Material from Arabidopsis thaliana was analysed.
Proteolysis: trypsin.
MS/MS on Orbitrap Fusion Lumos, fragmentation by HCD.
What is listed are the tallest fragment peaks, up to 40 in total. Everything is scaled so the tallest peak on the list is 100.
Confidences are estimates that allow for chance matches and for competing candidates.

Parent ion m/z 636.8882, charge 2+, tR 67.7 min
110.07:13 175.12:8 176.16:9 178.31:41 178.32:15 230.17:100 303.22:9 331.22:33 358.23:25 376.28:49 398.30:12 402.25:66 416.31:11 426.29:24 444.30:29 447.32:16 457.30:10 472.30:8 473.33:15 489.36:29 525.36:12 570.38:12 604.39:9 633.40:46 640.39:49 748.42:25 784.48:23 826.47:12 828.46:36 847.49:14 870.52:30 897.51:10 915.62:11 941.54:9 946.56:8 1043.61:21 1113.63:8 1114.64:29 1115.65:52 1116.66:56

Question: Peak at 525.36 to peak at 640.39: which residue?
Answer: That is a gap of 115.03, so it matches aspartate (D) (residue mass 115.03).

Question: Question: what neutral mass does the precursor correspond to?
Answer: It is 1271.762 Da, since (m/z − 1.00728) × 2 gives that value.

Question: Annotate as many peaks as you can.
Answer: y1 +K(+229.16) (376.28) | y2 +A (447.32) | y3 +W (633.40) | y4 +D (748.42) | y5 +V (847.49) | y6 +V (946.56) | b2 +(+229.16)-PV (426.29) | b3 +V (525.36) | b4 +D (640.39) | b5 +W (826.47) | b6 +A (897.51) | a2 (398.30) | cleaved tag (230.17)

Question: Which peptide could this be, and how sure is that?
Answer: (+229.16)-PVVDWAK(+229.16)
ID confidence: almost certain, 99%